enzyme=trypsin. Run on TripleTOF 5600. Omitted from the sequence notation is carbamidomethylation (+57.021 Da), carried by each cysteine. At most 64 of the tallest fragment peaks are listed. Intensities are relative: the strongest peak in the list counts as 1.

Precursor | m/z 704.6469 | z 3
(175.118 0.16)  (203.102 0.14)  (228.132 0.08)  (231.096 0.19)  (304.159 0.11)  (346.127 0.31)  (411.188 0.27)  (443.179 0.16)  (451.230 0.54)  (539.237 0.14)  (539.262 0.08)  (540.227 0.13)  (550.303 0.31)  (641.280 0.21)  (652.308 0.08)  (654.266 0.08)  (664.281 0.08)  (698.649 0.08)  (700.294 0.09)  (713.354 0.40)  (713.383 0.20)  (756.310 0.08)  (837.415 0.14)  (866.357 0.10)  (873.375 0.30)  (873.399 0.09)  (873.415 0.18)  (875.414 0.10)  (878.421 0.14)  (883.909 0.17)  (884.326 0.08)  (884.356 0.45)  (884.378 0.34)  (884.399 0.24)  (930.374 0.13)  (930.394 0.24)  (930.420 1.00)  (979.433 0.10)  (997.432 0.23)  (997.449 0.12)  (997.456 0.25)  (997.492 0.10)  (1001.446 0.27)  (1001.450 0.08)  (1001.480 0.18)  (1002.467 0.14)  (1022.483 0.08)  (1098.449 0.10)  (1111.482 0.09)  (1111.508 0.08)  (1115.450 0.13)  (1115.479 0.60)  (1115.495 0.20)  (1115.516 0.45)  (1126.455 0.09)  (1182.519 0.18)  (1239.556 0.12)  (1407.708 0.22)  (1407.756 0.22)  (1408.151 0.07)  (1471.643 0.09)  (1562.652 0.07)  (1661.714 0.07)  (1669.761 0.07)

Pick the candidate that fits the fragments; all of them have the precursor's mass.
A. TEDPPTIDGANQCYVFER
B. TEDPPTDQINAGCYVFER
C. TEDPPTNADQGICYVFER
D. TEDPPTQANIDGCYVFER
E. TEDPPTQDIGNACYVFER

B

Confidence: 99%
Interpreted peaks: y1+ 175.118 | a2+ 203.102 | int IN 228.132 | b2+ 231.096 | y2+ 304.159 | b3+ 346.127 | int DPPT 411.188 | b4+ 443.179 | y3+ 451.230 | b5+ 540.227 | y4+ 550.303 | b6+ 641.280 | parent-H2O+++ 698.649 | y5+ 713.354 | b7+ 756.310 | b8-H2O+ 866.357 | y6+ 873.399 | y15-NH3++ 875.414 | y15++ 883.909 | b8+ 884.356 | y7+ 930.420 | b9-H2O+ 979.433 | y17-NH3++ 997.432 | b9+ 997.449 | y8+ 1001.450 | y9-NH3+ 1098.449 | b10+ 1111.482 | y9+ 1115.495 | b11+ 1182.519 | b12+ 1239.556 | y12+ 1471.643 | b14+ 1562.652 | b15+ 1661.714 | y14+ 1669.761